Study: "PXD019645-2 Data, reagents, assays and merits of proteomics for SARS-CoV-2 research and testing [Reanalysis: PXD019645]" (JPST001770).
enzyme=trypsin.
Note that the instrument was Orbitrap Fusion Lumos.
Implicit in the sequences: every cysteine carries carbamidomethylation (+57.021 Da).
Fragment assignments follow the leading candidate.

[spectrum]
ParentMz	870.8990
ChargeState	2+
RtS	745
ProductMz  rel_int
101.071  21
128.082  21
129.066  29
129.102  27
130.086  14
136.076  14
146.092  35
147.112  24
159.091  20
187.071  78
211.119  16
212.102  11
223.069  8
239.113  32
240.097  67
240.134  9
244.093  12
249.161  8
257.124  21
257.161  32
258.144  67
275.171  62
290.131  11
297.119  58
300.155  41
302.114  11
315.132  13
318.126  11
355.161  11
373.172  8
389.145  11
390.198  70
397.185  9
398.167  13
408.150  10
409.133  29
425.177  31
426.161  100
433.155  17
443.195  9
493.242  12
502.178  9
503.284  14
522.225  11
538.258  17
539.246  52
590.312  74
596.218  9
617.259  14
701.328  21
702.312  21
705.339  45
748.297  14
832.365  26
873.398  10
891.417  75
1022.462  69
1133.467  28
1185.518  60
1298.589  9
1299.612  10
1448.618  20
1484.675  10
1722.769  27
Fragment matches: y1+ +K = 147.112 | y2+ +Q = 275.171 | y3+ +D = 390.198 | y4+ +I = 503.284 | y5+ +S = 590.312 | y6+ +D = 705.339 | y7+ +W = 891.417 | y8+ +M = 1022.462 | y9+ +Y = 1185.518 | y12+ +GEL = 1484.675 | b2+ +QQ = 257.124 | y1-H2O+ = 129.102 | y1-NH3+ = 130.086 | y2-H2O+ = 257.161 | y2-NH3+ = 258.144 | y3-NH3+ = 373.172 | b2-H2O+ = 239.113 | b2-NH3+ = 240.097 | b3-NH3+ = 297.119 | b4-H2O+ = 425.177 | b4-NH3+ = 426.161 | b5-H2O+ = 538.258 | b5-NH3+ = 539.246 | b6-H2O+ = 701.328 | b6-NH3+ = 702.312 | b7-H2O+ = 832.365 | b9-H2O+ = 1133.467 | b12-H2O+ = 1448.618 | a1+ = 101.071 | int(GE) = 187.071 | int(DQ) = 244.093 | int(MW-CO) = 290.131 | int(GEL) = 300.155 | int(WD) = 302.114 | int(QGE) = 315.132 | int(MW) = 318.126 | int(WDS) = 389.145 | int(MWD) = 433.155 | int(YMWD) = 596.218 | imm Y = 136.076 | imm W = 159.091
Top candidate: QQGELYMWDSIDQK
Match confidence: confident, 99%
Formula: C76H113N19O26S
Precursor mass error: +0.6 ppm
Matched intensity: 81%
Cleavages seen: 10 of 13
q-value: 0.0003
Observed mass: 1739.783 Da
Order taken from the database: G3-L5